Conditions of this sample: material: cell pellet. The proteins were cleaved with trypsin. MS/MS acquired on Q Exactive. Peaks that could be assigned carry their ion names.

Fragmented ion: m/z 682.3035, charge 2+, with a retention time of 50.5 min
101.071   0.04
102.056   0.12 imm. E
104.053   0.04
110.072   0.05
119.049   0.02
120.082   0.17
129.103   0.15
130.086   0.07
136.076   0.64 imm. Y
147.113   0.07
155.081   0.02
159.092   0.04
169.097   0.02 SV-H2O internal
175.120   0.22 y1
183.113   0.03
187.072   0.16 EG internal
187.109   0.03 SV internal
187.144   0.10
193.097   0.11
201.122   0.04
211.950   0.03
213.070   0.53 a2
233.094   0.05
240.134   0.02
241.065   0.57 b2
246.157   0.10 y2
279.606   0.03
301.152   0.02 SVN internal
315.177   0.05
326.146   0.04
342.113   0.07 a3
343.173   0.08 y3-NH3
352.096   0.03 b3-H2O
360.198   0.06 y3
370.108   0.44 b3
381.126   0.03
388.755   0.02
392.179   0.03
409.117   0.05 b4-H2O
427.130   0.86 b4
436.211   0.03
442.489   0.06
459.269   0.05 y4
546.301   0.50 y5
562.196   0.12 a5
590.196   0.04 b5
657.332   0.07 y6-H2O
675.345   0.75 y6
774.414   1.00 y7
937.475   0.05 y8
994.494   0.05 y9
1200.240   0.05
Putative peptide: C(pyrocam)PEGYVESVNAR
Match confidence: 75%
Other candidates: other, probability 25%
Neutral mass: 1362.592 Da